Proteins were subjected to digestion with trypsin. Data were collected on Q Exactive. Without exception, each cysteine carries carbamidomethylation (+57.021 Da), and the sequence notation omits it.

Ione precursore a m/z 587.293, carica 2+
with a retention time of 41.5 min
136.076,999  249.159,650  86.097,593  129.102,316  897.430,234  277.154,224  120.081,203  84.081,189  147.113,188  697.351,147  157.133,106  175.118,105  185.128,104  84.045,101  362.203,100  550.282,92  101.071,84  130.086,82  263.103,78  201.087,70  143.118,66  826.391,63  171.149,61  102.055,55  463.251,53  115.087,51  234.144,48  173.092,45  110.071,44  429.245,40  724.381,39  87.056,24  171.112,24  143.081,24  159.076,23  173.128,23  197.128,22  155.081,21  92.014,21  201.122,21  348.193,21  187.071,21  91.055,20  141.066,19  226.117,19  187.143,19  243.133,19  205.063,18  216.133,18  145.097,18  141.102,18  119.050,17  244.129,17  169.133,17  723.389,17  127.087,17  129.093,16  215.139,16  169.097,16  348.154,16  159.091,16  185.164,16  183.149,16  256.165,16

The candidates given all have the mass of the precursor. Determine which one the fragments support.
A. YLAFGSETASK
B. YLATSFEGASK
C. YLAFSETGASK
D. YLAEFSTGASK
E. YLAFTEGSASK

The answer is D.

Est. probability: 0.99
Assignments: imm. Y = 136.076 | a2 = 249.159 | imm. L/I = 86.097 | y1-H2O = 129.102 | y9 = 897.430 | b2 = 277.154 | imm. F = 120.081 | imm. K-NH3 = 84.081 | y1 = 147.113 | y7 = 697.351 | int. LA-CO = 157.133 | int. LA = 185.128 | imm. E-H2O = 84.045 | y4 = 362.203 | y6 = 550.282 | y1-NH3 = 130.086 | int. AE = 201.087 | y8 = 826.391 | imm. E = 102.055 | y5 = 463.251 | y2 = 234.144 | int. AE-CO = 173.092 | int. TG = 159.076 | b3 = 348.193 | int. TG-H2O = 141.066 | y2-H2O = 216.133 | int. AEF = 348.154